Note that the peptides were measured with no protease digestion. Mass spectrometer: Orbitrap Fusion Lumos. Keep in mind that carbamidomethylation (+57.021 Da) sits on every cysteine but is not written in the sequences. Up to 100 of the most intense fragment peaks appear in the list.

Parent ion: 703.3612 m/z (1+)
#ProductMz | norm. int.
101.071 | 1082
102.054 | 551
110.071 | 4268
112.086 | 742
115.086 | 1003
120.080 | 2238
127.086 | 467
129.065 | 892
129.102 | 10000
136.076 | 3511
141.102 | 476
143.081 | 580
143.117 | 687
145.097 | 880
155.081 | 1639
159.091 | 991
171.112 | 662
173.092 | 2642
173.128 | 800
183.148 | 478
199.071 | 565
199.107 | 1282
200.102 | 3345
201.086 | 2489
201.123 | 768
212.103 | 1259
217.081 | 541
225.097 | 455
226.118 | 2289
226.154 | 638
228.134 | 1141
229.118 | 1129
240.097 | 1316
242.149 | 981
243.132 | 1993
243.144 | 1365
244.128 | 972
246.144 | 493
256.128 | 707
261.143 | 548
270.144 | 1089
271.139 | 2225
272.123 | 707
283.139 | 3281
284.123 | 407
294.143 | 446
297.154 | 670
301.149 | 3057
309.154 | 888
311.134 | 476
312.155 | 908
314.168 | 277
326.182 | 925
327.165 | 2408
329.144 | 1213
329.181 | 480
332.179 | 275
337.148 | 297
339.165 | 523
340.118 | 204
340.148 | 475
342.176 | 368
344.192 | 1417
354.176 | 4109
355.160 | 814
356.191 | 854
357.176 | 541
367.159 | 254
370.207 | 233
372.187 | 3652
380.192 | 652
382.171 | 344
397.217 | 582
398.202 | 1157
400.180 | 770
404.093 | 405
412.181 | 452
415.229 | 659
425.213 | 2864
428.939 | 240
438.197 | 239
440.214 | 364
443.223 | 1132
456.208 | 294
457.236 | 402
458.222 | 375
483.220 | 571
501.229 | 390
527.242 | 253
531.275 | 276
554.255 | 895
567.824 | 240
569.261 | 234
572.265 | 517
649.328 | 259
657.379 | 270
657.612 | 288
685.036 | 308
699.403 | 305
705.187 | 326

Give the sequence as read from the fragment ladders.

The neutral mass of the precursor (m/z 703.3612, 1+) is 702.354 Da.

y series, C-terminal end first, starting from the mass of water plus a proton (19.018):
y2 261.143: +242.125 = tentatively E + L/I, or K + N, order unknown
y3 332.179: +71.036 = A
y 531.275: +199.096 = tentatively A + Q, order unknown
Whole peptide (MH+) minus the last y ion: 172.09 = tentatively A + T, order unknown

The b-ion series, read from the N-terminus, with a start of 1.007 (one proton):
b2 173.092: +172.085 = tentatively A + T, order unknown
b3 244.128: +71.036 = A
b4 301.149: +57.021 = G
b5 372.187: +71.038 = A
b6 443.223: +71.036 = A
b7 572.265: +129.042 = E
Step from the final b ion to the whole peptide (MH+ - H2O): 113.09 = L/I

These singly charged ions give only part of the sequence: [gap 172.085]AGAAEL. Each L may be isoleucine.

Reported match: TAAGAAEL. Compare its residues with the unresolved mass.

172.085 = TA (calculated 172.085)
The peptide's calculated mass is 702.355 Da.

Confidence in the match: 0.98
Annotation: 354.176: b5-H2O, 372.187: b5, 200.102: AAG internal, 283.139: b4-H2O, 301.149: b4, 425.213: b6-H2O, 173.092: b2, 271.139: AAGA internal, 243.132: y2-H2O, 344.192: a5, 329.144: GAAE internal, 443.223: b6, 244.128: b3, 554.255: b7-H2O, 145.097: a2, 272.123: AAE internal, 415.229: a6, 102.054: imm. E, 261.143: y2, 572.265: b7, 314.168: y3-H2O, 531.275: y6, 332.179: y3